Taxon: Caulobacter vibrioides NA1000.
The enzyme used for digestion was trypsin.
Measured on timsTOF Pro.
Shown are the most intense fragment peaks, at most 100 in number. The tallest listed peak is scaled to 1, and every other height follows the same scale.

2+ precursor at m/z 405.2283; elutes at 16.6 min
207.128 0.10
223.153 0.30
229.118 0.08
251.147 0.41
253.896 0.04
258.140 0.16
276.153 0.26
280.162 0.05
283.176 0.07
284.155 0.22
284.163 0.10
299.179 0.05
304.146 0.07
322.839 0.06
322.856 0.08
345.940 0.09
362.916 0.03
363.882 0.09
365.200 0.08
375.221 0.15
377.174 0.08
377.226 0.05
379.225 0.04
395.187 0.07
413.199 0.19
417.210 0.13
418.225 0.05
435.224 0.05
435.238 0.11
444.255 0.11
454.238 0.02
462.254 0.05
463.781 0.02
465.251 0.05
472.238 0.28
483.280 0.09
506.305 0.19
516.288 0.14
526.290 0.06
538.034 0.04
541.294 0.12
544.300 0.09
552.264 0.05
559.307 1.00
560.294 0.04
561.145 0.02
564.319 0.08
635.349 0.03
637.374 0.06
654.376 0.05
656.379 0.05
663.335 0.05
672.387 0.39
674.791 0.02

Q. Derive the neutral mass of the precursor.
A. 808.442 Da, obtained as 2 × (m/z − 1.00728).

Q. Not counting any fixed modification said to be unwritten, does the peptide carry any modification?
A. No reportable modification.

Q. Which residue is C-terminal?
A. That is lysine (K).

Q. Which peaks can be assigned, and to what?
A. 276.153 (y2 +EK) | 375.221 (y3 +V) | 462.254 (y4 +S) | 559.307 (y5 +P) | 280.162 (y5^2+) | 672.387 (y6 +L) | 251.147 (b2 +HL) | 435.238 (b4 +PS) | 663.335 (b6 +VE) | 258.140 (y2-H2O) | 541.294 (y5-H2O) | 654.376 (y6-H2O) | 516.288 (b5-H2O) | 223.153 (a2) | 635.349 (a6) | 229.118 (internal VE) | 413.199 (internal PSVE)

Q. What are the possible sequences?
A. HLPSVEK, probability 99%

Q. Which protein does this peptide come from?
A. Alpha/beta hydrolase family protein (CCNA_01943, A0A0H3C8L2), residues 195 to 201.

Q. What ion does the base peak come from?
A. Peak m/z 559.307 -> y5: the last 5 residues (PSVEK), charge 1+.

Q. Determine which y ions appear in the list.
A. y2, y3, y4, y5 and y6.

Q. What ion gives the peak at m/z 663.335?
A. Peak at m/z 663.335, assigned b6: the first 6 residues (HLPSVE), charge 1+.